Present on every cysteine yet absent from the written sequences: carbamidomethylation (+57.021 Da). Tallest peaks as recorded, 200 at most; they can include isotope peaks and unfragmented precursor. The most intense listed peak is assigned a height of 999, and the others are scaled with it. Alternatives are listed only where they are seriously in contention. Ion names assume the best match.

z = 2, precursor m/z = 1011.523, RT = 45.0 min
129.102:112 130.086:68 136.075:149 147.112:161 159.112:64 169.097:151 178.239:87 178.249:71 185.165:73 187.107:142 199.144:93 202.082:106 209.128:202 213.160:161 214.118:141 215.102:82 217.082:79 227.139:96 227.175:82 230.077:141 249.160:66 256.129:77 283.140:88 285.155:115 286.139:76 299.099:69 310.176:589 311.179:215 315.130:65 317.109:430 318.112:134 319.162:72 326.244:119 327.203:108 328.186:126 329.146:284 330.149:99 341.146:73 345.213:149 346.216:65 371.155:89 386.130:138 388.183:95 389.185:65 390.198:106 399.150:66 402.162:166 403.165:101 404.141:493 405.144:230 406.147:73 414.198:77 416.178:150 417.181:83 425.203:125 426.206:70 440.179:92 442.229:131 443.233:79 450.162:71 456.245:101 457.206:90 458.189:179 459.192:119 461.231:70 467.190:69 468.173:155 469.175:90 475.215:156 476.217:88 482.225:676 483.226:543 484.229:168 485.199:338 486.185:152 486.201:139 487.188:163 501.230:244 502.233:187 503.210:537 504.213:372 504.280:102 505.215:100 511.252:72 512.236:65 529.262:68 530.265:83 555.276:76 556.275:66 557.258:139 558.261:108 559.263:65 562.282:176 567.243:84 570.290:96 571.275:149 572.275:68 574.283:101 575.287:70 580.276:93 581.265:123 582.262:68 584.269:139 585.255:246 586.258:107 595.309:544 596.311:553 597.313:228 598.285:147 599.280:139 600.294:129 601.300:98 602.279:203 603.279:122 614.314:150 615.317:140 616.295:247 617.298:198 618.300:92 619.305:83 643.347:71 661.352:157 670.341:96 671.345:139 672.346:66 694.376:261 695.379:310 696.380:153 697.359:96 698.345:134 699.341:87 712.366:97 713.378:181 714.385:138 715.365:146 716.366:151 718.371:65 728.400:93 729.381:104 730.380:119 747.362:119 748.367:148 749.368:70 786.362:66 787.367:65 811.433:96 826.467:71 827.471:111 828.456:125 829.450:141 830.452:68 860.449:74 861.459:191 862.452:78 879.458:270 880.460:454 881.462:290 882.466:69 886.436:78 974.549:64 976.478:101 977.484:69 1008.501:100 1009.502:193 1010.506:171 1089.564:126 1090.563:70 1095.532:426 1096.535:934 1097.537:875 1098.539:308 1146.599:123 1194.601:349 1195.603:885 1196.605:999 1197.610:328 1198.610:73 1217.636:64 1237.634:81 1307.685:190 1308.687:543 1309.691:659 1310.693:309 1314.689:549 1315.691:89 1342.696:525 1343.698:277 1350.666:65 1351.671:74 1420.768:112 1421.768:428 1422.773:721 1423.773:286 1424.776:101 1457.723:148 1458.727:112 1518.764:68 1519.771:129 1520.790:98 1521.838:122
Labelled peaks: {"147.112": "y(1)+", "310.176": "y(2)+", "425.203": "y(3)+", "482.225": "y(4)+", "595.309": "y(5)+", "694.376": "y(6)+", "879.458": "y(8)+", "1008.501": "y(9)+", "1095.532": "y(10)+", "1194.601": "y(11)+", "1307.685": "y(12)+", "1420.768": "y(13)+", "187.107": "b(2)+", "388.183": "b(4)+", "503.210": "b(5)+", "602.279": "b(6)+", "715.365": "b(7)+", "129.102": "y(1)-H2O+", "130.086": "y(1)-NH3+", "169.097": "b(2)-H2O+", "256.129": "b(3)-H2O+", "371.155": "b(4)-NH3+", "485.199": "b(5)-H2O+", "486.185": "b(5)-NH3+", "584.269": "b(6)-H2O+", "585.255": "b(6)-NH3+", "159.112": "a(2)+", "475.215": "a(5)+", "574.283": "a(6)+", "285.155": "GQV internal", "286.139": "IGD internal", "299.099": "SND-H2O internal", "315.130": "EGQ internal", "317.109": "SND internal", "326.244": "VLI internal", "328.186": "DVL internal", "329.146": "NDV internal", "402.162": "SEGQ internal", "404.141": "SSND internal", "414.198": "EGQV internal", "416.178": "SNDV internal", "442.229": "NDVL internal", "136.075": "Y immonium", "311.179": "y(2)+ isotope", "318.112": "SND internal isotope", "330.149": "NDV internal isotope", "405.144": "SSND internal isotope", "406.147": "SSND internal 2nd isotope", "417.181": "SNDV internal isotope", "426.206": "y(3)+ isotope", "443.233": "NDVL internal isotope", "476.217": "a(5)+ isotope", "486.201": "b(5)-H2O+ isotope", "504.213": "b(5)+ isotope", "505.215": "b(5)+ 2nd isotope", "575.287": "a(6)+ isotope", "586.258": "b(6)-NH3+ isotope", "603.279": "b(6)+ isotope"}
Leading candidate: VSSNDVLIVSEGQVIGDYK 99%
Chemical formula: C88H144N22O32
Calculated mass: 2021.0317 Da

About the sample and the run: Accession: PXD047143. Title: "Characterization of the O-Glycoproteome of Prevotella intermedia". Sample origin: Prevotella intermedia ATCC 25611 = DSM 20706. The sample: strain: ATCC 25611. The digest was prepared with trypsin. Which instrument and fragmentation? Orbitrap Fusion Lumos and HCD.